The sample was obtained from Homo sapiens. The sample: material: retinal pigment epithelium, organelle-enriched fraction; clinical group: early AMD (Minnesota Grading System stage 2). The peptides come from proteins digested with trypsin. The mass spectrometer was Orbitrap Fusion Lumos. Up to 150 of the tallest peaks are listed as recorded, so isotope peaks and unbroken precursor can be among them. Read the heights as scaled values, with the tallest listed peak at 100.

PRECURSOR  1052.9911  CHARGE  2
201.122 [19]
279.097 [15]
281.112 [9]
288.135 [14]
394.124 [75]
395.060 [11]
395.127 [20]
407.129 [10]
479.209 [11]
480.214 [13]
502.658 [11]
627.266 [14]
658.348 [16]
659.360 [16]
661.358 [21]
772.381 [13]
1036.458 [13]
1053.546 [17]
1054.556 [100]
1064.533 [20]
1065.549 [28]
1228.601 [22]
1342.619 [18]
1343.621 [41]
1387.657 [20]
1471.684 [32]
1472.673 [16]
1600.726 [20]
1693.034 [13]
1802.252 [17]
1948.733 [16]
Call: YDDNQKLAQLSENEYFK, low
Explained peaks:
* 279.097 = b2
* 394.124 = b3
* 395.127 = b3 M+1
* 1228.601 = y10
* 1387.657 = b12-18